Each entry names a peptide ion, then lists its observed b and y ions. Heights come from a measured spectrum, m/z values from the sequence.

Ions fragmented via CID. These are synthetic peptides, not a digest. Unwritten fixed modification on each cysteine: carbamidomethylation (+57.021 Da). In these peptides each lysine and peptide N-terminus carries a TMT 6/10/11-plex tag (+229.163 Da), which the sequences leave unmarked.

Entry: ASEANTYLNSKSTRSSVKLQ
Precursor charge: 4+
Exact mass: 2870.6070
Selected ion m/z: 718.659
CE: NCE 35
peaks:
301.207; 11.11 [b1]
388.239; 5.55 [b2]
402.263; 11.11 [y5^2]
517.282; 33.33 [b3]
560.345; 88.87 [y11^3]
588.319; 27.78 [b4]
598.360; 22.22 [y12^3]
617.418; 16.66 [y3]
617.869; 11.11 [y9^2]
636.054; 27.78 [y13^3]
661.362; 50.00 [b14^3]
690.409; 33.33 [y14^3]
702.362; 38.89 [b5]
752.406; 11.11 [b17^3]
762.106; 16.66 [y16^3]
785.785; 44.43 [y17^3]
796.498; 11.11 [y10^2]
803.519; 61.13 [y5]
819.449; 33.33 [b11^2]
828.799; 11.11 [y18^3]
840.014; 38.89 [y11^2]
857.810; 100.00 [y19^3]
871.492; 11.11 [b18^3]
890.551; 38.89 [y6]
897.036; 100.00 [y12^2]
909.187; 16.66 [b19^3]
913.488; 5.55 [b13^2]
953.578; 72.22 [y13^2]
966.473; 22.22 [b7]
1035.110; 33.33 [y14^2]
1079.557; 16.66 [b8]
1085.633; 5.55 [y15^2]
1142.655; 11.11 [y16^2]
1234.732; 5.55 [y9]
1280.632; 22.22 [b10]

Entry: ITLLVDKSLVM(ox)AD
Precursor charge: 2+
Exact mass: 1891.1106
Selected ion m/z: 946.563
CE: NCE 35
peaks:
343.254; 4.23 [b1]
352.117; 2.82 [y3]
444.302; 7.04 [b2]
451.186; 1.41 [y4]
557.386; 11.27 [b3]
562.297; 2.82 [y8^2]
564.270; 1.41 [y5]
621.415; 8.45 [b7^2]
651.302; 2.82 [y6]
664.931; 26.76 [b8^2]
670.470; 22.53 [b4]
721.473; 36.62 [b9^2]
724.915; 4.23 [y11^2]
769.539; 16.91 [b5]
771.008; 74.66 [b10^2]
775.439; 9.86 [y12^2]
844.525; 30.98 [b11^2]
880.044; 100.00 [b12^2]
884.565; 50.68 [b6]
1008.560; 23.94 [y7]
1123.587; 12.67 [y8]
1222.655; 9.86 [y9]
1241.823; 4.23 [b7]
1328.855; 2.82 [b8]
1335.739; 4.23 [y10]
1441.939; 2.82 [b9]
1448.823; 1.41 [y11]
1541.008; 2.82 [b10]
1549.871; 8.45 [y12]

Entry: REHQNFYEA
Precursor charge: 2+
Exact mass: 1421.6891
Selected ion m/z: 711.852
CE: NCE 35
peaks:
382.161; 2.00 [y3]
386.271; 4.00 [b1]
390.719; 3.00 [b4^2]
447.741; 11.00 [b5^2]
515.314; 5.00 [b2]
521.275; 27.00 [b6^2]
602.807; 43.99 [b7^2]
652.373; 6.00 [b3]
667.328; 100.00 [b8^2]
780.431; 4.00 [b4]
894.474; 3.00 [b5]
908.390; 5.00 [y7]
1041.543; 3.00 [b6]
1204.606; 1.00 [b7]

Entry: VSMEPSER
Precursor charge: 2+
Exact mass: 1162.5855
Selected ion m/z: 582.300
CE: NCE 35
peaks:
175.119; 7.00 [y1]
329.239; 13.00 [b1]
416.271; 6.00 [b2]
488.246; 89.01 [y4]
547.311; 9.00 [b3]
617.289; 3.00 [y5]
676.354; 100.00 [b4]
748.329; 4.00 [y6]
773.406; 2.00 [b5]
835.361; 28.00 [y7]
860.439; 6.00 [b6]
989.481; 24.00 [b7]

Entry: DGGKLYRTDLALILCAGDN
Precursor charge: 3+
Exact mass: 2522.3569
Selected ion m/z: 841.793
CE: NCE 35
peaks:
248.088; 1.00 [y2]
345.197; 16.00 [b1]
376.146; 2.00 [y4]
459.240; 1.00 [b3]
465.295; 2.00 [b5^2]
536.177; 6.00 [y5]
624.877; 2.00 [b7^2]
649.261; 6.00 [y6]
675.401; 2.00 [b8^2]
716.367; 3.00 [y13^2]
732.914; 37.99 [b9^2]
762.345; 3.00 [y7]
789.456; 10.00 [b10^2]
797.898; 100.00 [y14^2]
816.498; 11.00 [b4]
824.975; 29.00 [b11^2]
854.440; 1.00 [y15^2]
875.429; 1.00 [y8]
881.517; 58.98 [b12^2]
929.582; 5.00 [b5]
938.059; 91.99 [b13^2]
946.466; 3.00 [y9]
994.601; 66.02 [b14^2]
1033.069; 2.00 [y16^2]
1059.550; 3.00 [y10]
1061.580; 1.00 [y17^2]
1074.616; 7.00 [b15^2]
1090.091; 16.00 [y18^2]
1092.645; 3.00 [b6]
1110.135; 5.00 [b16^2]
1138.646; 7.00 [b17^2]
1174.577; 4.00 [y11]
1196.159; 4.00 [b18^2]

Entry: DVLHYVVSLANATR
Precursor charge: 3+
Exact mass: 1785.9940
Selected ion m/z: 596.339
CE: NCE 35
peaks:
276.167; 1.00 [y2]
345.197; 2.00 [b1]
347.204; 58.98 [y3]
429.240; 100.00 [b5^2]
444.266; 4.00 [b2]
461.247; 14.00 [y4]
478.774; 95.02 [b6^2]
528.308; 50.00 [b7^2]
532.284; 38.99 [y5]
547.304; 2.00 [y10^2]
557.350; 27.00 [b3]
571.824; 22.00 [b8^2]
615.833; 3.00 [y11^2]
628.366; 3.00 [b9^2]
645.368; 18.99 [y6]
663.885; 10.00 [b10^2]
694.409; 22.00 [b4]
720.906; 6.00 [b11^2]
721.909; 3.00 [y13^2]
732.400; 60.99 [y7]
756.425; 8.00 [b12^2]
806.948; 4.00 [b13^2]
831.468; 66.02 [y8]
857.472; 2.00 [b5]
930.537; 28.00 [y9]
1093.600; 10.00 [y10]